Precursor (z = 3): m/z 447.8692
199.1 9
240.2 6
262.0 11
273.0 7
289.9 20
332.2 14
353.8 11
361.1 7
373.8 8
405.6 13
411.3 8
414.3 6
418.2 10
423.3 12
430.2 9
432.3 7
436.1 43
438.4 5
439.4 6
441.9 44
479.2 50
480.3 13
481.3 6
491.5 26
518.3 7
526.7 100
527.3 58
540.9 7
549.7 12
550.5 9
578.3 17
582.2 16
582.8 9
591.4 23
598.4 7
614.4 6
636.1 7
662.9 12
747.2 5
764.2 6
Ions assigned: y(9)^2+ (526.7) | y(4) (479.2) | prec-18^3+ (441.9) | y(8)^2+ (491.5) | y(10)^2+ (591.4) | b(2) or y(5)^2+ (289.9) | y(5) (578.3) | y(10)-18^2+ (582.2) | y(3) (332.2) | y(4) M+1 (480.3) | b(7)-18^2+ (423.3) | y(6)^2+ (353.8) | a(2) (262.0) | b(6)-18^2+ (373.8) | y(7)^2+ (411.3) | b(10)^2+ (598.4) | b(7)^2+ (432.3) | b(3) (361.1) | b(5) (636.1) | y(4)^2+ (240.2) | b(6) (764.2) | b(6)-17 (747.2)
Best candidate: C[+57.0215]EAC[+57.0215]DKVFGQK
Chance of being right: 99%
Mods: carbamidomethylation on C1 and carbamidomethylation on C4; Precursor error: +0.3 ppm; Explained intensity: 64%; Backbone bonds with an ion: 9 of 10; Order not fixed by the main ion series: G9-Q10

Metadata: Sample conditions: run type: standard; material: synthetic tryptic peptide pool. The spectra come from Orbitrap Fusion ETD, and fragmentation was by CID. Fragment tolerance: 0.5 m/z. No biological sample was used; the peptides were synthesised.